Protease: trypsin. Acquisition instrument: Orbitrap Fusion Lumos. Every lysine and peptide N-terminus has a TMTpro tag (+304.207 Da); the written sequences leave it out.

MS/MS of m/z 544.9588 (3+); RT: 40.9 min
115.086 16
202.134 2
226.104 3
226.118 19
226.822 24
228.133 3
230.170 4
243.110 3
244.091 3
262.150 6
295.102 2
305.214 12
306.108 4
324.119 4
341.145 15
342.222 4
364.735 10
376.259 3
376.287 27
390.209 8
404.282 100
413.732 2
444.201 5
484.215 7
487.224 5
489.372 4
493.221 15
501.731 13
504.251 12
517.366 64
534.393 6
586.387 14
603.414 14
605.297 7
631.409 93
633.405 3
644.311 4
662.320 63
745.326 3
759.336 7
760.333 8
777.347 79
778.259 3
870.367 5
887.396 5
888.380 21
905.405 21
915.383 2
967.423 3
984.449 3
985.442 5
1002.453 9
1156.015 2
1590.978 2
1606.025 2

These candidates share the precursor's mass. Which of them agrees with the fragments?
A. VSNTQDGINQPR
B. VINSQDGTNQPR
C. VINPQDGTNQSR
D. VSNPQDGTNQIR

Which one? C, VINPQDGTNQSR. For the b and y ions, the match counts are 1 for A, 5 for B, 12 for C and 1 for D.

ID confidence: very high
Marked peaks: y2 = 262.150, y3 = 390.209, y4 = 504.251, y5 = 605.297, y6 = 662.320, y7 = 777.347, y8 = 905.405, y9 = 1002.453, y9^2 = 501.731, b1 = 404.282, b2 = 517.366, b3 = 631.409, y4-17 = 487.224, y6-18 = 644.311, y7-18 = 759.336, y8-18 = 887.396, y8-17 = 888.380, y8-18^2 = 444.201, y9-18 = 984.449, y9-17^2 = 493.221, a1 = 376.287, a2 = 489.372, a3 = 603.414, int. PQ = 226.118, int. IN = 228.133, int. NQ = 243.110, int. QD = 244.091, int. PQD = 341.145, whole tag = 305.214